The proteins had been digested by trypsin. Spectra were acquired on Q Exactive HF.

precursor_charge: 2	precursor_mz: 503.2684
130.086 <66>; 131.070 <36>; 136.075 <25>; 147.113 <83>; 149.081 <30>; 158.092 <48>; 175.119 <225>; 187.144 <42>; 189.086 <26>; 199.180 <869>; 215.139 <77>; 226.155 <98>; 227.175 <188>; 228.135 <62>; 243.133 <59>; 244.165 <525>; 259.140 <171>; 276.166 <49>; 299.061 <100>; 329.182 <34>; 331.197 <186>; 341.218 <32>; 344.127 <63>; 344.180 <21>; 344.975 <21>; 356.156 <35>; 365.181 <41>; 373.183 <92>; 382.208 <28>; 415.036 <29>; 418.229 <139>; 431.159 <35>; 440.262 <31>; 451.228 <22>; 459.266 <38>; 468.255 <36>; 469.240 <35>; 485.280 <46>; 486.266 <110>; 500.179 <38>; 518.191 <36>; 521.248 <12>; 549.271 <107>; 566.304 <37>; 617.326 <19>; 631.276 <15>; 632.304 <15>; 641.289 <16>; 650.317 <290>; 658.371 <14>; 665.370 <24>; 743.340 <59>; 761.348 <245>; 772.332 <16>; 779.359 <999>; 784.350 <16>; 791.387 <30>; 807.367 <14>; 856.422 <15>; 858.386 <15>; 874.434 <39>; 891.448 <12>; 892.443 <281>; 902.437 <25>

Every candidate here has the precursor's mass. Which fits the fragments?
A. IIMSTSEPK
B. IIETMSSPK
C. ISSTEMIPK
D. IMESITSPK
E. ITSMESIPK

Option: B; peptide: IIETMSSPK. Totals of matched b and y ions: 5 for A, 9 for B, 4 for C, 4 for D and 5 for E.

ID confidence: 0.99
Assignments:
130.086 → y1-NH3
147.113 → y1
199.180 → a2
215.139 → internal IE-CO
226.155 → y2-H2O
227.175 → b2
243.133 → internal IE
244.165 → y2
331.197 → y3
344.180 → internal IET
418.229 → y4
549.271 → y5
632.304 → y6-H2O
650.317 → y6
761.348 → y7-H2O
779.359 → y7
874.434 → y8-H2O
892.443 → y8